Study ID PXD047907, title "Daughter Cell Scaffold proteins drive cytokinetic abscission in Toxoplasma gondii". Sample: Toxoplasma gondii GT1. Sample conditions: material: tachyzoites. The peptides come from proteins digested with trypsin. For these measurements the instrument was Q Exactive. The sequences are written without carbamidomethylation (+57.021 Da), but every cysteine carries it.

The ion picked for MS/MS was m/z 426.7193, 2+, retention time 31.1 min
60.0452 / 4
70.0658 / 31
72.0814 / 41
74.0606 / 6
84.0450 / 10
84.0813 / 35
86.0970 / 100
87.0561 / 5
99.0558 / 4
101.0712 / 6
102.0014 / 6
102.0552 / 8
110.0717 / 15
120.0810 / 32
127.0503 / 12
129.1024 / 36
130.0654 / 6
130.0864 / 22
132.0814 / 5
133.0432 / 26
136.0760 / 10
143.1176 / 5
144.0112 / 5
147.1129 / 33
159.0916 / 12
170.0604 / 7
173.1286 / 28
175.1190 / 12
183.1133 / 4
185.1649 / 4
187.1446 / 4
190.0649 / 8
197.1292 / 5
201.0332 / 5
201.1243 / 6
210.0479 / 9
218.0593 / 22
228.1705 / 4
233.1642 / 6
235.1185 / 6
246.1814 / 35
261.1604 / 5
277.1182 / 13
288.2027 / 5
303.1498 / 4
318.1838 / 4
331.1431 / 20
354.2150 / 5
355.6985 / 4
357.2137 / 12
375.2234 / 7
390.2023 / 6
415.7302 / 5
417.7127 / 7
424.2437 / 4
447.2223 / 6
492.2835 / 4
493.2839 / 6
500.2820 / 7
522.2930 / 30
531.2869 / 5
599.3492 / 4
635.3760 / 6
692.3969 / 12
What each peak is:
ion	m/z
imm V	72.0814
imm E-H2O	84.0450
imm K-NH3	84.0813
imm L/I	86.0970
imm E	102.0552
imm F	120.0810
y1-H2O	129.1024
y1-NH3	130.0864
a1	133.0432
y1	147.1129
a2	190.0649
b2	218.0593
y2-H2O	228.1705
int(LF-CO)	233.1642
y2	246.1814
int(LF)	261.1604
int(FE)	277.1182
a3	303.1498
int(GLF)	318.1838
b3	331.1431
y3-H2O	357.2137
y3	375.2234
int(LFE)	390.2023
prec-H2O++	417.7127
int(GLFE)	447.2223
y4	522.2930
y5	635.3760
y6	692.3969
Proposed sequence: CGLFEVK
P(correct): 99%
Modifications: only the fixed ones
Theoretical neutral mass: 851.4211 Da
Explained intensity: 67%
Cleavages seen: 6 of 6
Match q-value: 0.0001
Source protein: T-complex protein 1 subunit gamma (TGGT1_205440, A0A125YIY0)
Position in protein: 350-356
Residues whose order the peaks leave open: none